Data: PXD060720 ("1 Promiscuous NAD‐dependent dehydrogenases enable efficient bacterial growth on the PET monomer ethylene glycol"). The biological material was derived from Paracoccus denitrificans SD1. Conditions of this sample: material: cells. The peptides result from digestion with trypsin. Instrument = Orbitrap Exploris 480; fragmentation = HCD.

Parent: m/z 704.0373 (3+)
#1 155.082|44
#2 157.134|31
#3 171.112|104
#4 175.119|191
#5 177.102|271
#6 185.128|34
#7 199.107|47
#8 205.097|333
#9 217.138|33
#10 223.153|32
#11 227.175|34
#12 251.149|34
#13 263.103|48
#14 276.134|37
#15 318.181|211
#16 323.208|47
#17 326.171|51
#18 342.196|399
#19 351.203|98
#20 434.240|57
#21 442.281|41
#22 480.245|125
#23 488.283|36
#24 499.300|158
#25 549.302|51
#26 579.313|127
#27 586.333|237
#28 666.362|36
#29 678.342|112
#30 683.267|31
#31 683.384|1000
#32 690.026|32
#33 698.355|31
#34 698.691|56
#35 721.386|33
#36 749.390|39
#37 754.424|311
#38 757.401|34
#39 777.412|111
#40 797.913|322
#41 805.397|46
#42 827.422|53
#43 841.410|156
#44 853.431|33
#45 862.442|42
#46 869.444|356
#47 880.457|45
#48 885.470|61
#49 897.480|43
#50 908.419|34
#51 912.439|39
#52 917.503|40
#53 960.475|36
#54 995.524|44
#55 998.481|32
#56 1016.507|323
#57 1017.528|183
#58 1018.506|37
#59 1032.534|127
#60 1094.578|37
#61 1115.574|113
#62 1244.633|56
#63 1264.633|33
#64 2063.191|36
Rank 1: GFLPTPGPVEVFDAPSGPGIR
Estimated probability: 99%
Lower-ranked matches: n/a
Explained intensity: 74% | Cleavages seen: 14 of 20 | Taxon: Paracoccus denitrificans
Explained peaks:
- y7, 683.384
- y7^2, 342.196
- y9, 869.444
- b2, 205.097
- y10, 1016.507
- y16^2, 797.913
- y8, 754.424
- a2, 177.102
- y6, 586.333
- b3, 318.181
- y1, 175.119
- y5, 499.300
- internal-PGPVEV, 579.313
- internal-PGPVE, 480.245
- y11, 1115.574
- internal-GI, 171.112
- internal-PGPV, 351.203
- y12, 1244.633
- parent-17^3+i, 698.691
- internal-PVE, 326.171
- y11-18^2, 549.302
- internal-FD, 263.103
- internal-PT, 199.107
- internal-PG, 155.082
- b10, 995.524
- y4, 442.281
- y15^2, 749.390
- b11, 1094.578
- y7-17, 666.362
- parent-17^3, 698.355